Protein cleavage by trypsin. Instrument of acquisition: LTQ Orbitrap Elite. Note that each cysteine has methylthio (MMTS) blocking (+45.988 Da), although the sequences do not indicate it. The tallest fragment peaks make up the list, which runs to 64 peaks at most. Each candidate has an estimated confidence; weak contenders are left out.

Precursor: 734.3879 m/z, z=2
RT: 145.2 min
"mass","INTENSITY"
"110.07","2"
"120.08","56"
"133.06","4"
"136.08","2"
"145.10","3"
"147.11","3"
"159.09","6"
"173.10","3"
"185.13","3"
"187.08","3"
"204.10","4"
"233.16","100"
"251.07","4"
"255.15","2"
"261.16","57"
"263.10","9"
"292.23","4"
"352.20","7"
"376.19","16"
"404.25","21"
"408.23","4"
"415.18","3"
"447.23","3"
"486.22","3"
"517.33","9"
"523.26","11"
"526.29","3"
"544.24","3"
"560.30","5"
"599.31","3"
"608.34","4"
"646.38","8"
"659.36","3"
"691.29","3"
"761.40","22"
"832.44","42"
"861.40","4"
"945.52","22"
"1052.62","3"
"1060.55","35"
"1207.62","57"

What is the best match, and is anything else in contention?
FLFDLADEIGISK [99%]

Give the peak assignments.
120.08  immonium F
185.13  internal-LA
233.16  a2
261.16  b2
376.19  internal-LFD
404.25  y4
408.23  b3
415.18  internal-DLAD
447.23  internal-FDLA
517.33  y5
523.26  b4
646.38  y6
761.40  y7
832.44  y8
945.52  y9
1060.55  y10
1207.62  y11